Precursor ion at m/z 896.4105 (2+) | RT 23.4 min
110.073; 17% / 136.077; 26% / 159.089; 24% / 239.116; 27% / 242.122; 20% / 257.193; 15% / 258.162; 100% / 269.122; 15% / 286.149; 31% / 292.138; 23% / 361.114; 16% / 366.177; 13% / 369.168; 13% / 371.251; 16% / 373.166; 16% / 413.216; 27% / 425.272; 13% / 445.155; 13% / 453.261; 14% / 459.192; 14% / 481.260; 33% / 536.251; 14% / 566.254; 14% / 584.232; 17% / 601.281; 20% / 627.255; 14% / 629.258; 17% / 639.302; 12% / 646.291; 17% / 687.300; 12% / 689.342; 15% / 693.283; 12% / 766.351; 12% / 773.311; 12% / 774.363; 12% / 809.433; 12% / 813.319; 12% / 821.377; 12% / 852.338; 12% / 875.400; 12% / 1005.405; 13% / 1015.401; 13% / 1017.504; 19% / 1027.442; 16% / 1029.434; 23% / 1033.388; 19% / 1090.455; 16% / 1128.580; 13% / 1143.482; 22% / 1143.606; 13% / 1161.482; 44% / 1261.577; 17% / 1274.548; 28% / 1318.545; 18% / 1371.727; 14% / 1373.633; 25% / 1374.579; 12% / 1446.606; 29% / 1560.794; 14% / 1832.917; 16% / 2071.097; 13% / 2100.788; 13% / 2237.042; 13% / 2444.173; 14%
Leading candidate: WVMNDEAATHYGAIVD, 0.99
PTMs: none
Calculated mass: 1790.7934 Da
Mass error: +7.3 ppm
Cleavages seen: 8 of 15
From protein: Lysosomal alpha-mannosidase (MAN2B1, O00754)
Species: Homo sapiens
Annotation: imm H = 110.073; imm Y = 136.077; imm W = 159.089; a2 = 258.162; b2 = 286.149; internal MND = 361.114; internal EAAT = 373.166; internal THYG = 459.192; b5-NH3 = 629.258; b5 = 646.291; y7 = 774.363; b15-NH3²⁺ = 821.377; y8 = 875.400; y10 = 1017.504; y12 = 1261.577; b11 = 1318.545; b13 = 1446.606

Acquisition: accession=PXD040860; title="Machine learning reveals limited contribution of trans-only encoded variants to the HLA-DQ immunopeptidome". Sample origin: Homo sapiens. Sample conditions: run type: fraction series; strain: IHW09013; material: HLA-homozygous B lymphoblastoid cells; medium: RPMI with 15% fetal bovine serum and sodium pyruvate; extract: HLA-DQ-bound peptides (SPVL3 antibody affinity eluate); fraction: RP-HPLC fraction 22. No protease digestion was performed before the peptides were measured. The data come from TripleTOF 5600.